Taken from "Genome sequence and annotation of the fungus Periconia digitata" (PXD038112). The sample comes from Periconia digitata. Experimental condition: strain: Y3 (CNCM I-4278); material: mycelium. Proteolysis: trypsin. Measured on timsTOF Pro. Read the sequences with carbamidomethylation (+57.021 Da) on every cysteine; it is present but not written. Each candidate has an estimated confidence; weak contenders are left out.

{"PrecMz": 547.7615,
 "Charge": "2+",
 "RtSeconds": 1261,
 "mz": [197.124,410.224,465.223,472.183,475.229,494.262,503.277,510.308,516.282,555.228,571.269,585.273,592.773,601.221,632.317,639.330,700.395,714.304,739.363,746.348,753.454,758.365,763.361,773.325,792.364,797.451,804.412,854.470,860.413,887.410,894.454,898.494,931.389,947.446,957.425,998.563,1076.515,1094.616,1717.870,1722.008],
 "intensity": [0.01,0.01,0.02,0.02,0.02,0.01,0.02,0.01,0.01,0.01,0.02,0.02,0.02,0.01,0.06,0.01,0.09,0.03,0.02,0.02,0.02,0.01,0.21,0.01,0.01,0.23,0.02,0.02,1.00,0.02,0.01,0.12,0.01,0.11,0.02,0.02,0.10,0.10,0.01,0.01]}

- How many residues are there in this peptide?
  Residues: 9.

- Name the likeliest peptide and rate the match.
  FSPMENIEK, secure

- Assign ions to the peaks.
  503.277 [y4]; 632.317 [y5]; 763.361 [y6]; 860.413 [y7]; 947.446 [y8]; 465.223 [y8-H2O^2]; 931.389 [b8-NH3]; 472.183 [int(PMEN)]; 714.304 [int(PMENIE)]

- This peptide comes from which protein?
  ATP-dependent 6-phosphofructokinase (PDIGIT_LOCUS13410, A0A9W4XTN0), residues 729 to 737.

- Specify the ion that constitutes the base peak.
  m/z 860.413 = y7; the last 7 residues (PMENIEK), charge 1+.

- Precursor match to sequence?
  Calculated m/z: 547.7630; error: -2.7 ppm.